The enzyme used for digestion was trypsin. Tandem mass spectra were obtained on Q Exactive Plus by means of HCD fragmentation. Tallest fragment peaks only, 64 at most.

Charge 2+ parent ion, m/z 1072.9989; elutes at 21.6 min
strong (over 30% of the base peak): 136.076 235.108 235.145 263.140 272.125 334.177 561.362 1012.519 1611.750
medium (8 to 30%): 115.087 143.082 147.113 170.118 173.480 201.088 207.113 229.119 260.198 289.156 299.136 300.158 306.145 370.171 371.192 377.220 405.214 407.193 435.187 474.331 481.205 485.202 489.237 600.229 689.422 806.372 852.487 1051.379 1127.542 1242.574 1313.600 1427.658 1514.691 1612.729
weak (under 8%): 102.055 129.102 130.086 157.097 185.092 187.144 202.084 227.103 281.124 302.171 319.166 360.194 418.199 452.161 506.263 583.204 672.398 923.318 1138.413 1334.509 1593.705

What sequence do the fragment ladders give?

The 2+ precursor ion, m/z 1072.9989, has neutral mass 2143.983 Da.

y series, C-terminal residue first, counted from water plus a proton (19.018):
y1 147.113: +128.095 = K
y2 260.198: +113.085 = L/I
y ion 474.331: +214.133 = a gap (could be L/I + T, in either order)
y ion 561.362: +87.031 = S
y ion 689.422: +128.060 = Q
y ion 852.487: +163.065 = Y
y ion 1012.519: +160.032 = C(+57.02)
y ion 1127.542: +115.023 = D
y ion 1242.574: +115.032 = D
y ion 1313.600: +71.026 = A
y ion 1427.658: +114.058 = N
y ion 1514.691: +87.033 = S
y ion 1611.750: +97.059 = P
Gap between the last y ion and the whole peptide (MH+): 533.24 = an unresolved gap

b series, read from the N-terminus, beginning at a proton (1.007):
b2 263.140: +262.133 = a gap (could be V + Y, in either order)
b3 334.177: +71.037 = A
b4 405.214: +71.037 = A

Given the precursor mass, the b ion at 405.214 and the y ion at 1611.750 break bonds that are 129.03 apart: E

Sequence with mass gaps: (262.133 Da)AAEPSNADDC(+57.02)YQS(214.133 Da)LK. L is written for L/I.

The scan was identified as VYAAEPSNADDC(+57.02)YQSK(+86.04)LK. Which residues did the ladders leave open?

The gap of 262.133 is VY, calculated 262.132.
The gap of 214.133 is K(+86.04), calculated 214.132.
Total: 2143.973 Da calculated, 2143.983 Da from the precursor.

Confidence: strong
Annotation:
E immonium: 102.055
internal AA-CO: 115.087
y1-H2O: 129.102
y1-NH3: 130.086
Y immonium: 136.076
internal AA: 143.082
y1: 147.113
internal PS-CO: 157.097
internal PS: 185.092
internal AE: 201.088
internal SN: 202.084
internal YA-CO: 207.113
internal EP: 227.103
internal YA: 235.108
a2: 235.145
y2: 260.198
b2: 263.140
internal AAE: 272.125
internal PSN-H2O: 281.124
internal PSN: 299.136
internal SK(+86.04): 302.171
internal YAA: 306.145
b3: 334.177
internal PSNA: 370.171
a4: 377.220
b4: 405.214
internal YAAE: 435.187
internal C(+57.02)YQ: 452.161
y3: 474.331
internal PSNAD: 485.202
y4: 561.362
internal PSNADD: 600.229
y5-NH3: 672.398
y5: 689.422
y13++: 806.372
y6: 852.487
y7: 1012.519
y8: 1127.542
y9: 1242.574
y10: 1313.600
y11: 1427.658
y12: 1514.691
y13: 1611.750